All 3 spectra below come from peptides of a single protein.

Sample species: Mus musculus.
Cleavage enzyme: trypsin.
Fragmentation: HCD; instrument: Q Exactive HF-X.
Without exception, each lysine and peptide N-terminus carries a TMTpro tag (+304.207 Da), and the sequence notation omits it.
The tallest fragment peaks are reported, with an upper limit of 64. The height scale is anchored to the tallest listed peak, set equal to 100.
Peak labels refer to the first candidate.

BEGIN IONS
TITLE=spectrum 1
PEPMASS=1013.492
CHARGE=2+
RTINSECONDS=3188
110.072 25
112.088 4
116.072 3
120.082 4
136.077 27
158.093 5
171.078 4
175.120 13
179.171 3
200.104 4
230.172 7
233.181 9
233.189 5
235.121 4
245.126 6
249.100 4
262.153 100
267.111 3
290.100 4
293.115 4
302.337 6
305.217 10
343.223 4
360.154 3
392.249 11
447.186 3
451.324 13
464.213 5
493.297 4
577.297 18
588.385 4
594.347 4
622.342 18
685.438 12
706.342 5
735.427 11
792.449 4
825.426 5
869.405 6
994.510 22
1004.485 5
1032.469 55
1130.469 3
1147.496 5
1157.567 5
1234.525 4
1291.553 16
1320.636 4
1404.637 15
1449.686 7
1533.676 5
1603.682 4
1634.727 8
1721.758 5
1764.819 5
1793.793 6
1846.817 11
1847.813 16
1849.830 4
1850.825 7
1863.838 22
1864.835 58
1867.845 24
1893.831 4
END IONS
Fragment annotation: 112.088 imm(R-NH3) | 136.077 imm(Y) | 158.093 y1-NH3 | 175.120 y1 | 245.126 y2-NH3 | 262.153 y2 | 290.100 internal SDS | 293.115 internal YE | 305.217 whole tag | 360.154 y3-NH3 | 392.249 b1 | 447.186 y4-NH3 | 464.213 y4 | 493.297 b2 | 577.297 y5 | 594.347 a3 | 622.342 b3 | 706.342 y6 | 735.427 b4 | 792.449 b5 | 869.405 y7 | 994.510 b7 | 1004.485 precursor-H2O++ | 1032.469 y8 | 1130.469 y9-NH3 | 1147.496 y9 | 1157.567 b8 | 1234.525 y10 | 1291.553 y11 | 1320.636 b9 | 1404.637 y12 | 1449.686 b10 | 1533.676 y13 | 1634.727 y14 | 1764.819 b13
Match: STELGSDYYELSDSR
Reliability: 99%
Competing matches: -

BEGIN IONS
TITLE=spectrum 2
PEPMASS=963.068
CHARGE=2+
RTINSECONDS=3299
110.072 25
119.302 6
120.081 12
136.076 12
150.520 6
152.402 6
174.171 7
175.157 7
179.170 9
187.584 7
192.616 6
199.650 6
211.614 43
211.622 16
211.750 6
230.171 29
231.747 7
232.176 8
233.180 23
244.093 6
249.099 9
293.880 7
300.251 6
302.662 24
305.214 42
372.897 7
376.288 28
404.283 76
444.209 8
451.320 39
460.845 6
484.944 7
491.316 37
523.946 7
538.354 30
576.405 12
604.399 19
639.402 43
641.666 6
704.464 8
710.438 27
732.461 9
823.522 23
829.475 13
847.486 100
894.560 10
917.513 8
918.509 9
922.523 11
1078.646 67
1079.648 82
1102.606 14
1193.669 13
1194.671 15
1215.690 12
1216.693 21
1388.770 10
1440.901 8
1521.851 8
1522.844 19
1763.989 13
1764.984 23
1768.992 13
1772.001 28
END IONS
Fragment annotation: 244.093 internal QD | 305.214 whole tag | 376.288 a1 | 404.283 b1 | 444.209 internal SLQD | 451.320 y1 | 491.316 b2 | 538.354 y2 | 576.405 a3 | 604.399 b3 | 639.402 y3 | 704.464 a4 | 710.438 y4 | 732.461 b4 | 823.522 y5 | 829.475 b5-H2O | 847.486 b5 | 894.560 y6 | 1078.646 y8 | 1079.648 y8 iso1 | 1102.606 b8 | 1193.669 y9 | 1194.671 y9 iso1 | 1215.690 b9 | 1521.851 y12
Match: VSLQDPSALATSK
Reliability: 99%
Competing matches: -

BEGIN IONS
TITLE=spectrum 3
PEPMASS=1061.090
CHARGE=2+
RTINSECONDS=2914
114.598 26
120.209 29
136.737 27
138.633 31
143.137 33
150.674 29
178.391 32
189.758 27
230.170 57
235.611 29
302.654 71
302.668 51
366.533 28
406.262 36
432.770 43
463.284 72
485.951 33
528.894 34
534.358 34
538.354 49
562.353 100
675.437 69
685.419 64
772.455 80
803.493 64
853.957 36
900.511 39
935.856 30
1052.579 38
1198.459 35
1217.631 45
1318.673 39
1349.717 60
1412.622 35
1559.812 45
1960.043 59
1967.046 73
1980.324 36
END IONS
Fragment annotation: 406.262 b1 | 463.284 b2 | 534.358 a3 | 538.354 y2 | 562.353 b3 | 675.437 b4 | 685.419 y3 | 772.455 y4 | 803.493 b5 | 900.511 y5 | 1052.579 precursor-NH3++ | 1217.631 y8 | 1318.673 y9 | 1349.717 b10 | 1559.812 y11
Match: TGVIQTSTEQSFSK
Reliability: 99%
Competing matches: -

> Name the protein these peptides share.
Microtubule-associated protein 2 (Map2, P20357).